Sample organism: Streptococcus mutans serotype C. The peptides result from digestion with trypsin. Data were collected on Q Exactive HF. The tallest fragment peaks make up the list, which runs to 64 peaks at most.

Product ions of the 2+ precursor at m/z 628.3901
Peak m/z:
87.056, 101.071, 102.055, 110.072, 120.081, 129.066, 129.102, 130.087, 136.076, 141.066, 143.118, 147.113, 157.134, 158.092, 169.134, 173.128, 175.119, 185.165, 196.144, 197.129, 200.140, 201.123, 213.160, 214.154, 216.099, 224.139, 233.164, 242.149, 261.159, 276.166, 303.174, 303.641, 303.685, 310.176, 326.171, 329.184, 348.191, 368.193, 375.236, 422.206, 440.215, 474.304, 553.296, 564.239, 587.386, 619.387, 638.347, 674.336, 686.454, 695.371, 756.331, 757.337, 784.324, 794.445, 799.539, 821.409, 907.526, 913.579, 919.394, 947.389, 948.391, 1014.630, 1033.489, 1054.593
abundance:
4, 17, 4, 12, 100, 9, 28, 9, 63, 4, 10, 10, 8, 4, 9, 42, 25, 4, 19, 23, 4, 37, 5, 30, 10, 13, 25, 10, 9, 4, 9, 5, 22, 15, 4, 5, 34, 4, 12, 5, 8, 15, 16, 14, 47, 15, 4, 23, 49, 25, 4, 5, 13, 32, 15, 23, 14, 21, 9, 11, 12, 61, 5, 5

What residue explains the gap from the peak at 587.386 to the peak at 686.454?
With a residue mass of 99.068, valine (V) matches the gap of 99.068.

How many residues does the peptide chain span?
The peptide is 11 residues long.

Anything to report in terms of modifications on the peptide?
Modifications to report: none.

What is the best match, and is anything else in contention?
QLTNLVLVVTR
Estimated confidence: very strong

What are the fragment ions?
1014.630 -> y9; 686.454 -> y6; 587.386 -> y5; 214.154 -> a2; 175.119 -> y1; 913.579 -> y8; 101.071 -> a1; 553.296 -> b5-NH3; 474.304 -> y4; 799.539 -> y7; 619.387 -> precursor-H2O 2+; 224.139 -> b2-H2O; 375.236 -> y3; 242.149 -> b2; 440.215 -> b4-NH3; 329.184 -> internal-LTN; 158.092 -> y1-NH3; 326.171 -> b3-NH3; 276.166 -> y2; 87.056 -> imm N
Further peaks fit a co-eluting peptide: SLFIVGGASIYK/2 at m/z 627.86, with 147.113 -> y1; 201.123 -> b2; 310.176 -> y2; 348.191 -> b3; 638.347 -> y6; 695.371 -> y7; 794.445 -> y8; 907.526 -> y9; 1054.593 -> y10